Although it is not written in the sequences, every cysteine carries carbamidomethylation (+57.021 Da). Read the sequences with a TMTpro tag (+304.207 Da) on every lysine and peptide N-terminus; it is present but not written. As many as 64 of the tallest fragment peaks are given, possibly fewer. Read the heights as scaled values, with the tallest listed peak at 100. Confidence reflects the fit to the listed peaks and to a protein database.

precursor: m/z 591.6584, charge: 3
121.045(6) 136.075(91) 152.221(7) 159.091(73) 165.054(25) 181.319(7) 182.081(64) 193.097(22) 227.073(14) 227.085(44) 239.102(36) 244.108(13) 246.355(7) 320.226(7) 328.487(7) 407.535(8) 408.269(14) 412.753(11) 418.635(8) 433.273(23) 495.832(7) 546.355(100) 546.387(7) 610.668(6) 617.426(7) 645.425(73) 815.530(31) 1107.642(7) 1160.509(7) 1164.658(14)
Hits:
- GALVLGYEGWLAGY 99%
Error: +3.6 ppm
Intensity explained: 71%
Bonds covered: 8 of 13
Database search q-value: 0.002
Protein's organism: Rattus norvegicus
Peptide ends: one end was not made by the enzyme
Ions assigned:
121.045(6) [unassigned] 136.075(91) [Y immonium] 152.221(7) [unassigned] 159.091(73) [W immonium] 165.054(25) [unassigned] 181.319(7) [unassigned] 182.081(64) [y1] 193.097(22) [unassigned] 227.073(14) [unassigned] 227.085(44) [unassigned] 239.102(36) [y2] 244.108(13) [internal-GW] 246.355(7) [unassigned] 320.226(7) [unassigned] 328.487(7) [unassigned] 407.535(8) [unassigned] 408.269(14) [unassigned] 412.753(11) [unassigned] 418.635(8) [unassigned] 433.273(23) [b2] 495.832(7) [unassigned] 546.355(100) [b3] 546.387(7) [unassigned] 610.668(6) [unassigned] 617.426(7) [a4] 645.425(73) [b4] 815.530(31) [b6] 1107.642(7) [b8] 1160.509(7) [unassigned] 1164.658(14) [b9]

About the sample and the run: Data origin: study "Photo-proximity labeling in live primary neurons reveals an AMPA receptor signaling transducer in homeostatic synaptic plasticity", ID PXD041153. Sample species: Rattus norvegicus. Conditions of this sample: material: primary neurons. Digestion of the proteins employed trypsin. Acquisition instrument: Orbitrap Exploris 480. Note that fragments of known charge are reported as if singly charged.